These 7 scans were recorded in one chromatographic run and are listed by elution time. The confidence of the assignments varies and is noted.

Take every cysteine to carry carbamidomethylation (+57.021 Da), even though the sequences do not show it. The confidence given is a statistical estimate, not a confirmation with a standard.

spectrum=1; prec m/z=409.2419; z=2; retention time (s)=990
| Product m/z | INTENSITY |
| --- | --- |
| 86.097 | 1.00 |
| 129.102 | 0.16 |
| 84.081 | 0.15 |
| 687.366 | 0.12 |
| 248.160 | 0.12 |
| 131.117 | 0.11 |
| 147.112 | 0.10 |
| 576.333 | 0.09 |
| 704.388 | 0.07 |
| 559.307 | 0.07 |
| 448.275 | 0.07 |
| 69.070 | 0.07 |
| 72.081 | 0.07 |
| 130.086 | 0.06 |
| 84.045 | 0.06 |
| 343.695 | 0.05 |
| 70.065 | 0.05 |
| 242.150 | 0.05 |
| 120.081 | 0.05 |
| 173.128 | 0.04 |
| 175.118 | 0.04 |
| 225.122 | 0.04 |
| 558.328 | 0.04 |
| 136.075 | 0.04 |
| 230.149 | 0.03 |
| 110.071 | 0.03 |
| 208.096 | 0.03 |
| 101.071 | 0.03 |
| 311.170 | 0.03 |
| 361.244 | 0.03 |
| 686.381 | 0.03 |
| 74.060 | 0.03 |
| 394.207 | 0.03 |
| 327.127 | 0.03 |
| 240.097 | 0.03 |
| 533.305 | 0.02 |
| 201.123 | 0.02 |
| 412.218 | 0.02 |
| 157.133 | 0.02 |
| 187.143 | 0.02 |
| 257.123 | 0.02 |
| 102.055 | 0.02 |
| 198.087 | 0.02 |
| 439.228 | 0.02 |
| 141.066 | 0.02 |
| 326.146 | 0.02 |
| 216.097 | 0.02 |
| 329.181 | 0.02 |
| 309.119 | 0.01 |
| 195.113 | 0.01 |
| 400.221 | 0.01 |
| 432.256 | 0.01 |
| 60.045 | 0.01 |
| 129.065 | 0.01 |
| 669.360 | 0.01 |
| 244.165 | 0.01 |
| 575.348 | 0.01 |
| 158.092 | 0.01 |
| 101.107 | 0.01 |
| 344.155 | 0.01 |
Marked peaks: 147.11 = y(1), 248.16 = y(2), 361.24 = y(3), 448.28 = y(4), 576.33 = y(5), 704.39 = y(6), 242.15 = b(2), 129.10 = y(1)-H2O, 130.09 = y(1)-NH3, 230.15 = y(2)-H2O, 558.33 = y(5)-H2O, 559.31 = y(5)-NH3, 686.38 = y(6)-H2O, 687.37 = y(6)-NH3, 343.70 = y(6)-H2O++, 225.12 = b(2)-NH3, 439.23 = b(4)-H2O, 173.13 = SI-CO internal, 198.09 = QS-H2O internal, 201.12 = SI internal, 216.10 = QS internal, 257.12 = QQ internal, 311.17 = QSI-H2O internal, 326.15 = QQS-H2O internal, 329.18 = QSI internal, 344.16 = QQS internal, 60.05 = S immonium, 74.06 = T immonium, 84.05 = Q-NH3 immonium, 84.08 = K-NH3 immonium, 86.10 = L/I immonium, 101.07 = Q immonium, 101.11 = K immonium
Match: IQQSITK
Assignment confidence: firm, 98%
Mods: none

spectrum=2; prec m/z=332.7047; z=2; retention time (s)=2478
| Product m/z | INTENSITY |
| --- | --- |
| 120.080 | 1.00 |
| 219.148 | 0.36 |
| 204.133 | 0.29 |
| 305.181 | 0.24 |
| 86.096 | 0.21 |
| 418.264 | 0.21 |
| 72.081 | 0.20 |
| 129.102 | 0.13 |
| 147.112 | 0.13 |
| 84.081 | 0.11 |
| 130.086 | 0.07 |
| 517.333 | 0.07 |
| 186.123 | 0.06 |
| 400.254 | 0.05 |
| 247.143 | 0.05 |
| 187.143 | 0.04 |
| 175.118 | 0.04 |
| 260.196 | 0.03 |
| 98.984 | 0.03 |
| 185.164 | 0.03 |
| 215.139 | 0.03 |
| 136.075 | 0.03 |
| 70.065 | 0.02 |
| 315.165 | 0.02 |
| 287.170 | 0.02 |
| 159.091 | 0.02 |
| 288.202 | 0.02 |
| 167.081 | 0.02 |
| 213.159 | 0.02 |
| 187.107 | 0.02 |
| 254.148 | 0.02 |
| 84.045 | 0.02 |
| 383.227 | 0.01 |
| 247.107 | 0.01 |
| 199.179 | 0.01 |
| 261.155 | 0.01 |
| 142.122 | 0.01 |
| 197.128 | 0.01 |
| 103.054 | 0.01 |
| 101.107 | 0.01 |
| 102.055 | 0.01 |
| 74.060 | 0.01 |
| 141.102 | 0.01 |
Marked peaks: none
Match: not identified

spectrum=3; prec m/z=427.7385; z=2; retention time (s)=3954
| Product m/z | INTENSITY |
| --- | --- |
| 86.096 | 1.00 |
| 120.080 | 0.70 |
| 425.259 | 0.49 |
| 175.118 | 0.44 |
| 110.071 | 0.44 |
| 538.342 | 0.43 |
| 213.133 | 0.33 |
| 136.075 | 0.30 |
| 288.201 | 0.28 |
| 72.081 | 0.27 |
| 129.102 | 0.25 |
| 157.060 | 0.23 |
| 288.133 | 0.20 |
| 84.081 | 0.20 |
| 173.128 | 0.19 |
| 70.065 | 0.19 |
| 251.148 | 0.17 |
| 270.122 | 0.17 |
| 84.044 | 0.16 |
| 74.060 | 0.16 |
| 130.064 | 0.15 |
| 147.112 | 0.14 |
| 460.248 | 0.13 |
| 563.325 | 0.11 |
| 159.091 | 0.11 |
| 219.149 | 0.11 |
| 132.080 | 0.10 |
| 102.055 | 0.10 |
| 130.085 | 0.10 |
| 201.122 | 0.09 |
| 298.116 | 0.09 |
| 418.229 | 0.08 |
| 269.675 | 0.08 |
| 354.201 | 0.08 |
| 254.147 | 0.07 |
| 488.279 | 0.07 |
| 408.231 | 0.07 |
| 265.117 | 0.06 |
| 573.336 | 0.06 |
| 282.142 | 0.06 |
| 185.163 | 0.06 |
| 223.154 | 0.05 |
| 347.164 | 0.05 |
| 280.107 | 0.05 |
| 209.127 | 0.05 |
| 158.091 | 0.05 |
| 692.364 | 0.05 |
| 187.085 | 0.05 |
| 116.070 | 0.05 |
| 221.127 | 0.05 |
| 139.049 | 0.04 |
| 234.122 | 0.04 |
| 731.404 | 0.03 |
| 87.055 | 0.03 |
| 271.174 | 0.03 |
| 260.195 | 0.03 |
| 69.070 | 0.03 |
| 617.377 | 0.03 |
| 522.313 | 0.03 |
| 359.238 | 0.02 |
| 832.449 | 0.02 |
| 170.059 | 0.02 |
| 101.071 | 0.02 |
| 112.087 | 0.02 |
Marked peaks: none
Match: no confident match

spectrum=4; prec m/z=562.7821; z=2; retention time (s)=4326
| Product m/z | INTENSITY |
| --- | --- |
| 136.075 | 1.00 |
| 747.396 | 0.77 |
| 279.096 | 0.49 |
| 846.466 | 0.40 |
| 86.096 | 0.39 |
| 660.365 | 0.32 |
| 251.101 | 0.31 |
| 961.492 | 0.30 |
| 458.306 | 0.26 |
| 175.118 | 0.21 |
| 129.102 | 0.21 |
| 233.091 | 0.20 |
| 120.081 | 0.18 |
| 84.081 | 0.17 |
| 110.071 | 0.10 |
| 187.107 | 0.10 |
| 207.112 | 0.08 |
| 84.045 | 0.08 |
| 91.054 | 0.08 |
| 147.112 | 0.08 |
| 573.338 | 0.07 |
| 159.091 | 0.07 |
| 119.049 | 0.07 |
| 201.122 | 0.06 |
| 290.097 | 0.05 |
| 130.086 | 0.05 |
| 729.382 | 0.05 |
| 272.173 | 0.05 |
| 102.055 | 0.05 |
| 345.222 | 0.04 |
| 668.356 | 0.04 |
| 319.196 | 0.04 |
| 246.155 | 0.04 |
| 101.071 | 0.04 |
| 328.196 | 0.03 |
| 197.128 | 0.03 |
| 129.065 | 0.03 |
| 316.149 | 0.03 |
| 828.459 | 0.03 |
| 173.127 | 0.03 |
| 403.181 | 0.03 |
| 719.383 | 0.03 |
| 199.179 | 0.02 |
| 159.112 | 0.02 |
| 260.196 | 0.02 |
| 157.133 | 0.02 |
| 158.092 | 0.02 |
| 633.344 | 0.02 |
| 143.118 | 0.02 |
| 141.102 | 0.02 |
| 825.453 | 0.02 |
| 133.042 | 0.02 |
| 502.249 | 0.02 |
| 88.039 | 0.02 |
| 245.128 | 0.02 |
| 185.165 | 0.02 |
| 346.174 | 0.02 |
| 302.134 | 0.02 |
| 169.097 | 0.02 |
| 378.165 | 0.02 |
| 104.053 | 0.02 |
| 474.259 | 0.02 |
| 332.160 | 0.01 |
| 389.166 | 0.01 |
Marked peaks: none
Match: unknown

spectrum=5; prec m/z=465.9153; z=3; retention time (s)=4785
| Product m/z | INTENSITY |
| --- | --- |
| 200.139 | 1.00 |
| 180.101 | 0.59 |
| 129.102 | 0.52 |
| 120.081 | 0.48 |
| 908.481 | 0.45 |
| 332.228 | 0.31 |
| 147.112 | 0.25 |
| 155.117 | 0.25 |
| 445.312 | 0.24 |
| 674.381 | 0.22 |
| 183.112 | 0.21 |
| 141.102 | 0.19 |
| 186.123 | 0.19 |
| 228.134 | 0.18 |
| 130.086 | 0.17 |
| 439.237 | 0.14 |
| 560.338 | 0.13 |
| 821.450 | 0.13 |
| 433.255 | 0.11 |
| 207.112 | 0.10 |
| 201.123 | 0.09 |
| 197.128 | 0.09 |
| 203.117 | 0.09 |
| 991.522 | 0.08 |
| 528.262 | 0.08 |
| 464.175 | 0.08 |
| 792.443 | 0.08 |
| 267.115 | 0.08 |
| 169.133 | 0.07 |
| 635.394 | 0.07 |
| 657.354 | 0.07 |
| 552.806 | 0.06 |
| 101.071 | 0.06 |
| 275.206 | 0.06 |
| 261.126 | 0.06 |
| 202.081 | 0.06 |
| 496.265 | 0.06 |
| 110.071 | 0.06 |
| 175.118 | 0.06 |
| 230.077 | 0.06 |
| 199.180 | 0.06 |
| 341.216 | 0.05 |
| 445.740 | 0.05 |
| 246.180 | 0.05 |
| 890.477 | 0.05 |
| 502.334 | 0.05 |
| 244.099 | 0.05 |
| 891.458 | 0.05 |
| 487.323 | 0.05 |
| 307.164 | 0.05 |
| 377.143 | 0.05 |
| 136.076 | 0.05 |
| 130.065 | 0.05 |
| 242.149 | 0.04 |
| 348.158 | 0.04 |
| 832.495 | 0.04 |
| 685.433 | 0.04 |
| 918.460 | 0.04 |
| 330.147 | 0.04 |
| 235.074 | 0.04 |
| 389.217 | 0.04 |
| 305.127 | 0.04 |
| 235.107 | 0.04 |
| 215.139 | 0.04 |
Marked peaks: none
Match: none found

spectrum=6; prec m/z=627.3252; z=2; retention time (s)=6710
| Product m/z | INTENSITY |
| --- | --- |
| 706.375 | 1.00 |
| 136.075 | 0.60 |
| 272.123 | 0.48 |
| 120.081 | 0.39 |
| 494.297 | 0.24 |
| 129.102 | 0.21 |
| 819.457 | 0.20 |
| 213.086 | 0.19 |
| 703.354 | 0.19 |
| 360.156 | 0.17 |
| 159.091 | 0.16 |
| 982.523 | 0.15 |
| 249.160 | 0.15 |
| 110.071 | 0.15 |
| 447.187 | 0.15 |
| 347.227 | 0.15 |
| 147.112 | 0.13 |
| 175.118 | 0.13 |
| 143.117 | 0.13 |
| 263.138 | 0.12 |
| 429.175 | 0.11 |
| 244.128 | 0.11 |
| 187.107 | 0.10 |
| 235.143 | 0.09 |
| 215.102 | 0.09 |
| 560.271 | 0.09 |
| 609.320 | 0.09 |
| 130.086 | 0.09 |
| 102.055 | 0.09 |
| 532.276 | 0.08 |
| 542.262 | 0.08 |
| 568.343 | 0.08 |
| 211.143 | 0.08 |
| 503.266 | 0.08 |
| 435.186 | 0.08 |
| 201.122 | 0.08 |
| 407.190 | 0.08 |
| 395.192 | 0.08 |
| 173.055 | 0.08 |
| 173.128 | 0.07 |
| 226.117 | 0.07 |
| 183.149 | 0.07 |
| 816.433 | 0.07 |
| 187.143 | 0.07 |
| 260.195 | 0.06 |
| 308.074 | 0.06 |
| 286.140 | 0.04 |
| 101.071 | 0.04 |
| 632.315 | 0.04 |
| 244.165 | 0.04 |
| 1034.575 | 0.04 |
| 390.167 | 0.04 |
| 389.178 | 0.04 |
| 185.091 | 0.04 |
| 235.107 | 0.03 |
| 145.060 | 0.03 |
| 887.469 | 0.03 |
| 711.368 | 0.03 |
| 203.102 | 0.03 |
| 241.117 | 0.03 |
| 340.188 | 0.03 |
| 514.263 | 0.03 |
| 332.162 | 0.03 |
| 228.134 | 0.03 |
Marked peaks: 147.11 = y(1), 260.20 = y(2), 347.23 = y(3), 201.12 = b(2), 514.26 = b(5), 129.10 = y(1)-H2O, 130.09 = y(1)-NH3, 173.13 = a(2), 101.07 = Q immonium, 102.06 = E immonium, 136.08 = Y immonium
Match: TVGQQYTESLK
Assignment confidence: tentative, 55%
Next best: another sequence or form (tentative, 45%)

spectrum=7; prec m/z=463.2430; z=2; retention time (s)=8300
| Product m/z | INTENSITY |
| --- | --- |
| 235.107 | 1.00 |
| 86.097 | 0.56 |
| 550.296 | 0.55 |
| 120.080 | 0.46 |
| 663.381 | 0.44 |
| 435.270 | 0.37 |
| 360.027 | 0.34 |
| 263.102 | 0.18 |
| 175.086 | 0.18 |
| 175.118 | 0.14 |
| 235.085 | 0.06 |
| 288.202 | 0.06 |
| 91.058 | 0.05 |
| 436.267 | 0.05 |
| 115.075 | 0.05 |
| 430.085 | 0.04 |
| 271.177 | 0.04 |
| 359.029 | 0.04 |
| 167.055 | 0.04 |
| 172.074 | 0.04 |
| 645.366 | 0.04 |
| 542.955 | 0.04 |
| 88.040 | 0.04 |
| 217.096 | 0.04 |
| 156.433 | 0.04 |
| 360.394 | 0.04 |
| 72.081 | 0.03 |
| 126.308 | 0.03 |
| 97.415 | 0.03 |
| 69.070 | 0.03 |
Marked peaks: 175.12 = y(1), 288.20 = y(2), 435.27 = y(3), 550.30 = y(4), 663.38 = y(5), 263.10 = b(2), 271.18 = y(2)-NH3, 645.37 = y(5)-H2O, 88.04 = a(1), 235.11 = a(2), 86.10 = L/I immonium, 120.08 = F immonium
Match: DFIDFLR
Assignment confidence: good, 90%
Mods: none

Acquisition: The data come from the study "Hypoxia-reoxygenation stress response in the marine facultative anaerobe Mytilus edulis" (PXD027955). Organism: Mytilus edulis. Recorded for this sample: material: digestive gland mitochondria; extract: phosphoprotein enrichment; treatment: normoxic control. The protease here was trypsin. The measurements were made on Q Exactive.